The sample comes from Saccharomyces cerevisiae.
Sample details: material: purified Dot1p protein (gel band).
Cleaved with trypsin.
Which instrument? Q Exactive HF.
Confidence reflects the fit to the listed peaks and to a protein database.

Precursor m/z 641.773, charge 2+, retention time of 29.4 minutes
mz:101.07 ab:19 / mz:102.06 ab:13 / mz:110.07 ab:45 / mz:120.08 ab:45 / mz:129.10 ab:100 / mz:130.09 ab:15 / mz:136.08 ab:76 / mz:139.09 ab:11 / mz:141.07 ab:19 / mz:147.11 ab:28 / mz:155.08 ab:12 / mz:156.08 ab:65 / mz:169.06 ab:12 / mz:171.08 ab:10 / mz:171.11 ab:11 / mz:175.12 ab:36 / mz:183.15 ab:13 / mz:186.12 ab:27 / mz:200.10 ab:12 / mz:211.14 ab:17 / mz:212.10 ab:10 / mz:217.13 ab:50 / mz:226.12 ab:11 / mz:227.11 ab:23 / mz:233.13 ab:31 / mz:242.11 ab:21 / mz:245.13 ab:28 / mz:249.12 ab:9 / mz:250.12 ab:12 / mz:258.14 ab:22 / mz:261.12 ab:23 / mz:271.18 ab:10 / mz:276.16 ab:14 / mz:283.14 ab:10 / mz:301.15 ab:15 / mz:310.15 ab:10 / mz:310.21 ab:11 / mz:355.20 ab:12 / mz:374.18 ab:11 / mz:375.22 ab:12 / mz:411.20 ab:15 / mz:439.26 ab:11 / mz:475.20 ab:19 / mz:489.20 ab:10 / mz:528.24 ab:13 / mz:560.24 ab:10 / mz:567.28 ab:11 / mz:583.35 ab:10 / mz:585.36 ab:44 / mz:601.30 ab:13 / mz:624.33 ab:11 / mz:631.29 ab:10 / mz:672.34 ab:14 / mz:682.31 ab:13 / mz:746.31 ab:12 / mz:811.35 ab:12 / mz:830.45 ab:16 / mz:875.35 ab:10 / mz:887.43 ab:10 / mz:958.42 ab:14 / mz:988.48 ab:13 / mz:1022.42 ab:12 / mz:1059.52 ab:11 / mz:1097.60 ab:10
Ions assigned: 156.08 = y_1 +H, 227.11 = y_2 +A, 475.20 = y_4 +TM[Oxidation], 631.29 = y_6 +GV, 746.31 = y_7 +D, 875.35 = y_8 +E, 1022.42 = y_9 +F, 560.24 = y_10^2 +P, 261.12 = b_2 +YP, 310.15 = y_3-CH4SO, 411.20 = y_4-CH4SO, 567.28 = y_6-CH4SO, 682.31 = y_7-CH4SO, 811.35 = y_8-CH4SO, 958.42 = y_9-CH4SO, 528.24 = y_10-CH4SO^2, 233.13 = a_2, 258.14 = int. GVT, 489.20 = int. PFED, 102.06 = immonium E, 110.07 = immonium H, 120.08 = immonium F, 136.08 = immonium Y
Proposed sequence: YPFEDGVTM[Oxidation]AH (prob. 99%)
Molecular formula: C57H79N13O19S; Explained intensity: 41%; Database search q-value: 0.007; From protein: Serine/threonine-protein kinase HRK1 (HRK1, Q08732); Cleavage: one end was not made by the enzyme